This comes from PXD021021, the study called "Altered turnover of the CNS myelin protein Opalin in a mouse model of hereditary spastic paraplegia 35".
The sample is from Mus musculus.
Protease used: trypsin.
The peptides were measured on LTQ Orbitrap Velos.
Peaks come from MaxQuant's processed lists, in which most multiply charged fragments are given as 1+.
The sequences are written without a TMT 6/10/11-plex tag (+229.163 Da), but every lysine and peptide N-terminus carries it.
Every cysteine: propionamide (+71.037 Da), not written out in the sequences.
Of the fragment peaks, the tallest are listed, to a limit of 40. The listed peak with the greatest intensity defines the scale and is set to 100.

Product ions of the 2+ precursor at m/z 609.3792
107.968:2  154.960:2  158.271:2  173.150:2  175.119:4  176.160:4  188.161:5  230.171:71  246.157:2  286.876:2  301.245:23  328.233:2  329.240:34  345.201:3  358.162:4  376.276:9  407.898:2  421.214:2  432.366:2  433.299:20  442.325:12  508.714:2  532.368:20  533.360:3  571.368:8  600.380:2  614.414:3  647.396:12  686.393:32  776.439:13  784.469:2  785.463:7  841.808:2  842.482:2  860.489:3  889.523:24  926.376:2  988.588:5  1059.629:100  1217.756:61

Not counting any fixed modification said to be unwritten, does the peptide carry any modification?
No.

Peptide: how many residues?
Residue count: 7.

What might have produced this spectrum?
* VLEDVGK (confidence 99%)

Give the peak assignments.
m/z 230.171: intact tag
m/z 1217.756: parent
m/z 329.240: b1
m/z 686.393: b4
m/z 889.523: y6
m/z 301.245: a1
m/z 433.299: y2
m/z 532.368: y3
m/z 776.439: y5
m/z 647.396: y4
m/z 442.325: b2
m/z 376.276: y1
m/z 571.368: b3
m/z 785.463: b5
m/z 358.162: int(LED)
m/z 600.380: parent-H2O^2+
m/z 842.482: b6

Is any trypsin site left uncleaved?
Zero missed sites.

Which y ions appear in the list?
y1, y2, y3, y4, y5 and y6.